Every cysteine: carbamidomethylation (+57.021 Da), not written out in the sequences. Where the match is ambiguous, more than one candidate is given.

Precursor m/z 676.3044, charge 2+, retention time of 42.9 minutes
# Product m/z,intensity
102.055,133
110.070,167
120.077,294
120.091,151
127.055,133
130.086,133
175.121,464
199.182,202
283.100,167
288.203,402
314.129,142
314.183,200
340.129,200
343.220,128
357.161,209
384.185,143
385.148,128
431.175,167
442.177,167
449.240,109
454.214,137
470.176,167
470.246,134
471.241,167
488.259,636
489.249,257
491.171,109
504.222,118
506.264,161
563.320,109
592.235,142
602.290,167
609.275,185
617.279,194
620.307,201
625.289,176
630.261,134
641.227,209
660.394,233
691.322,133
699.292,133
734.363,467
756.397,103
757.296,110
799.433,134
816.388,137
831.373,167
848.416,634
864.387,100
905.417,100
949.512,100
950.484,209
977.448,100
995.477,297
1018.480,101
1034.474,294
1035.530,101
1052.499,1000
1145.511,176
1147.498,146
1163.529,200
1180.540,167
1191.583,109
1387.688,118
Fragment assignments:
- 175.12: y1 +R
- 288.20: y2 +L
- 506.26: y3 +W(+31.99)
- 620.31: y4 +N
- 734.36: y5 +N
- 848.42: y6 +N
- 995.48: y7 +F
- 1052.50: y8 +G
- 1180.54: y9 +Q
- 357.16: b4
- 504.22: b5 +F
- 489.25: y3-NH3
- 831.37: y6-NH3
- 1163.53: y9-NH3
- 283.10: b3-NH3
- 340.13: b4-NH3
Possible peptides:
1. GNQGFNNNW(+31.99)LR	90%
Mods: dioxidation on W9
Theoretical neutral mass: 1350.6065 Da
Mass error: -9.1 ppm
Backbone bonds with an ion: 9 of 10
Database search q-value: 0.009
Neutral mass: 1350.594 Da

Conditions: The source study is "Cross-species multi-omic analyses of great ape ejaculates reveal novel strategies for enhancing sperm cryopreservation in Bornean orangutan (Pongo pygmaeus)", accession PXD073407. The study's record names Pan troglodytes and Pongo pygmaeus. Recorded for this sample: material: seminal plasma. Digest: trypsin. MS/MS acquired on Orbitrap Fusion.